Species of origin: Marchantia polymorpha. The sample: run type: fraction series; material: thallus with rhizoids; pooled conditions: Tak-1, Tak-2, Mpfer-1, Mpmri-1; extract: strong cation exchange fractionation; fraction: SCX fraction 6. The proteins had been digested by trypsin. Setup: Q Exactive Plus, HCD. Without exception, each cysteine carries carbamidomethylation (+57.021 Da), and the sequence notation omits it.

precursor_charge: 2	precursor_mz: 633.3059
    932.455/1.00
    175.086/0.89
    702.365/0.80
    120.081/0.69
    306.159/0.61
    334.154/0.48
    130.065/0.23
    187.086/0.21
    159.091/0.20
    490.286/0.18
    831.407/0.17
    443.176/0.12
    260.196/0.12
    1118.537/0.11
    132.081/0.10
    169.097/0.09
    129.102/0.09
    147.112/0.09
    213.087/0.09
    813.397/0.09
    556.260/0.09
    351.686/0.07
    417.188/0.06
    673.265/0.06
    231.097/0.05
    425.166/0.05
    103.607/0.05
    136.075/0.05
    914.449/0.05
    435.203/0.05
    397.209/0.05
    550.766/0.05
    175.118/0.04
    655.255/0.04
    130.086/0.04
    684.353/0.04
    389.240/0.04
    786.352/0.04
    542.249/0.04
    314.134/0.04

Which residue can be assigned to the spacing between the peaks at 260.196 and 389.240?
The gap equals 129.044 and corresponds to glutamate (E), which has a residue mass of 129.043.

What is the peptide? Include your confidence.
1. FWTEPDTELK, 99%

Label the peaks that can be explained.
147.112: y_1
260.196: y_2
389.240: y_3
490.286: y_4
702.365: y_6
351.686: y_6^2
831.407: y_7
932.455: y_8
1118.537: y_9
334.154: b_2
435.203: b_3
129.102: y_1-H2O
130.086: y_1-NH3
684.353: y_6-H2O
813.397: y_7-H2O
914.449: y_8-H2O
550.766: y_9-H2O^2
417.188: b_3-H2O
306.159: a_2
213.087: int PD
231.097: int TE
314.134: int PDT
443.176: int TEPD
556.260: int PDTEL
120.081: immonium F
159.091: immonium W

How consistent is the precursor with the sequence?
From the calculated m/z, 633.3061, an error of -0.3 ppm follows.

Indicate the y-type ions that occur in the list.
y1, y2, y3, y4, y6, y7, y8 and y9.

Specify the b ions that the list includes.
b2 and b3.

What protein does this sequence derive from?
Uncharacterized protein (AXG93_4888s1070, A0A176VH96), residues 308 to 317.